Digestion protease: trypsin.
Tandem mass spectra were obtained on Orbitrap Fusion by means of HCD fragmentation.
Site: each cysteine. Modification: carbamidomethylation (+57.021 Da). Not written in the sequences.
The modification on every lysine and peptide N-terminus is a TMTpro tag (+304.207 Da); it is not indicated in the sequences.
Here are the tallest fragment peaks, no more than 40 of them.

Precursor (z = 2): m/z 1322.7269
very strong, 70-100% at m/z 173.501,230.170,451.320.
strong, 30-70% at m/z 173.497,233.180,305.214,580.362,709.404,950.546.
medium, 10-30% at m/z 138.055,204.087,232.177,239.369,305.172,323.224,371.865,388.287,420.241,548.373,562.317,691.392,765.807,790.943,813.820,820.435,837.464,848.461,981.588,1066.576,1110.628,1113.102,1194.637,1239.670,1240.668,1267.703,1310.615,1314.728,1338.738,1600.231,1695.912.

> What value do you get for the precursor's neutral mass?
From (m/z − 1.00728) × 2 we get 2643.439 Da.

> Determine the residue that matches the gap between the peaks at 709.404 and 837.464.
Measured gap 128.060 versus residue mass 128.059: a match to glutamine (Q).

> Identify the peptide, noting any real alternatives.
DKEEEVIQDIQEEK, probability 0.99

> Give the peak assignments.
y1 451.320; y2 580.362; y3 709.404; y4 837.464; y5 950.546; y13(2+) 1113.102; b1 420.241; b3 981.588; b4 1110.628; b5 1239.670; b6 1338.738; y3-H2O 691.392; y4-NH3 820.435; tag ion 305.214; b5 13C 1240.668